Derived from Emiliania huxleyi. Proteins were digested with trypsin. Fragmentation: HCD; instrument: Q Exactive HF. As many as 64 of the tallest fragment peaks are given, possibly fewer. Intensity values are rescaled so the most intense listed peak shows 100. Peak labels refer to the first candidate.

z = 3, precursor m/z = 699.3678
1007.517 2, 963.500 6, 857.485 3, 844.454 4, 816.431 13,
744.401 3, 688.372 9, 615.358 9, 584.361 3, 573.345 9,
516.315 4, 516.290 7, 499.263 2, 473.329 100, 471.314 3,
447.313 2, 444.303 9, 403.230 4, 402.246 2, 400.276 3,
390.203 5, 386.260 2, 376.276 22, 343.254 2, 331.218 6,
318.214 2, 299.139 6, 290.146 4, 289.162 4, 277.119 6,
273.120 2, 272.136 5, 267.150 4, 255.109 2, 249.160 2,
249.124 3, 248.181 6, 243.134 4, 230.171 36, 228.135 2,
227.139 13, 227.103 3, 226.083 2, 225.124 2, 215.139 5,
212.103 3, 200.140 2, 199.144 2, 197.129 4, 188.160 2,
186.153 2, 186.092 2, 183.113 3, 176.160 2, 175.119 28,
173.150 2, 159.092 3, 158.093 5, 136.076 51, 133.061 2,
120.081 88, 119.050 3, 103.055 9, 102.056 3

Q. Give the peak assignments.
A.
  102.056 immonium E
  120.081 immonium F
  158.093 y(1)-NH3
  175.119 y(1)
  230.171 whole tag
  272.136 y(2)-NH3
  289.162 y(2)
  331.218 b(1)
  390.203 internal FEL
  402.246 y(3)
  444.303 b(2)
  499.263 y(4)-NH3
  516.290 y(4)
  573.345 b(3)
  615.358 y(5)
  688.372 b(4)
  744.401 y(6)
  816.431 b(5)
  857.485 y(7)
  963.500 b(6)

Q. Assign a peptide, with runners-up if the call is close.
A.
1) [TMT6plex]-TIEDQFFELEVNLNR, near certain

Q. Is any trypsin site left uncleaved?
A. There are none.

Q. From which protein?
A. V-type proton ATPase subunit (EHUX00137_LOCUS5099, A0A7S3W2B1), residues 311 to 325 (not unique: other genes encoding it, 2).

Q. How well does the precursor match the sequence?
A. m/z (calc) = 699.3669; error = +1.3 ppm.